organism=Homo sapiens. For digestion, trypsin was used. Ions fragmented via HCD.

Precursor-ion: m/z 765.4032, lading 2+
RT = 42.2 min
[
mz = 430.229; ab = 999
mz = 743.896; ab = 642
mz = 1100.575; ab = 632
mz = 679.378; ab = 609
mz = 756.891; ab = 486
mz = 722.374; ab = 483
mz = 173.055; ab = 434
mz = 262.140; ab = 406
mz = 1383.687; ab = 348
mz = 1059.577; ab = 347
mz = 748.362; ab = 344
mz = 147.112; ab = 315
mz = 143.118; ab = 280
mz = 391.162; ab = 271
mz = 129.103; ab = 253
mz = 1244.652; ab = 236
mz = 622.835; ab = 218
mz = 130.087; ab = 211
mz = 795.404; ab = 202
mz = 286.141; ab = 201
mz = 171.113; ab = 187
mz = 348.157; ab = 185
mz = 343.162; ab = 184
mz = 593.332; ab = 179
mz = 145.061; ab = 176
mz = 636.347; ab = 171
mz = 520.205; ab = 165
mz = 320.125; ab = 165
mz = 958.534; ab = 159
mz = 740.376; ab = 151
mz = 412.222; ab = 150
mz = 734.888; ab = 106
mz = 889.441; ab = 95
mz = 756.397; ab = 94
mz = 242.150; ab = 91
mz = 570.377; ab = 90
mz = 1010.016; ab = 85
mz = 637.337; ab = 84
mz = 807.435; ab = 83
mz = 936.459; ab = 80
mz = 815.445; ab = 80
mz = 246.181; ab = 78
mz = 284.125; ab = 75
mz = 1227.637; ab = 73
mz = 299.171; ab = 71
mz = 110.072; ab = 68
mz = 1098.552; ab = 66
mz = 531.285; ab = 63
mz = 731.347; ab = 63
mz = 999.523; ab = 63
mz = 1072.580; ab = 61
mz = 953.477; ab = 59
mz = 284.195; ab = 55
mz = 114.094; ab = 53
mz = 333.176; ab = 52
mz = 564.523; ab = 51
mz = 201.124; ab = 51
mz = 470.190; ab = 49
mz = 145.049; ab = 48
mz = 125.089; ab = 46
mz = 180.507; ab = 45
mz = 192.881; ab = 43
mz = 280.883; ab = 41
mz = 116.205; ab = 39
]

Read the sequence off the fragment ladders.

The precursor is at m/z 765.4032, its charge is 2+, and its neutral mass is 1528.792 Da.

Starting from water plus a proton (19.018), the y series reads from the C-terminus:
y1 147.112: +128.094 = K
y2 262.140: +115.028 = D
y3 333.176: +71.036 = A
y4 430.229: +97.053 = P
y5 531.285: +101.056 = T
y? 958.534: +427.249 = residues not identified by this step
y? 1059.577: +101.043 = T
y? 1244.652: +185.075 = possibly A + N, or G + Q
Gap from the last y ion to MH+: 285.15 = possibly E + R, or V + W

From a start of one proton (1.007), the b ions read from the N-terminal end:
b? 173.055: +172.048 = possibly D + G
b? 286.141: +113.086 = L/I
b? 343.162: +57.021 = G
b? 999.523: +656.361 = residues not identified by this step
b? 1100.575: +101.052 = T
b? 1383.687: +283.112 = residues not identified by this step
MH+ minus water minus the last b ion: 128.10 = K

Between the cleavages of b 343.162 and y 1059.577, by the precursor mass: 128.07 = Q

The steps fix {172.048}LGQT{427.249}TPADK, where a mass stands for residues that they leave open. Any L could be I.

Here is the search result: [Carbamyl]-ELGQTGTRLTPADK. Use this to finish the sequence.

172.048 Da is [Carbamyl]-E, whose residues add up to 172.048.
427.249 Da is GTRL, whose residues add up to 427.254.
The whole peptide comes to 1528.785 Da, against 1528.792 measured.

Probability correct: 99%
Labelled peaks: y(1)-H2O 129.103; y(1)-NH3 130.087; LG-CO internal 143.118; a(1) 145.061; y(1) 147.112; LG internal 171.113; b(1) 173.055; y(2) 262.140; PAD internal 284.125; b(2) 286.141; LGQ internal 299.171; y(3) 333.176; b(3) 343.162; y(4)-H2O 412.222; y(4) 430.229; y(5) 531.285; y(12)++ 622.835; y(13)++ 679.378; prec-H2O++ 756.397; prec-NH3++ 756.891; y(9) 958.534; b(9) 999.523; y(10) 1059.577; a(10) 1072.580; b(10) 1100.575; y(12)-NH3 1227.637; y(12) 1244.652; b(13) 1383.687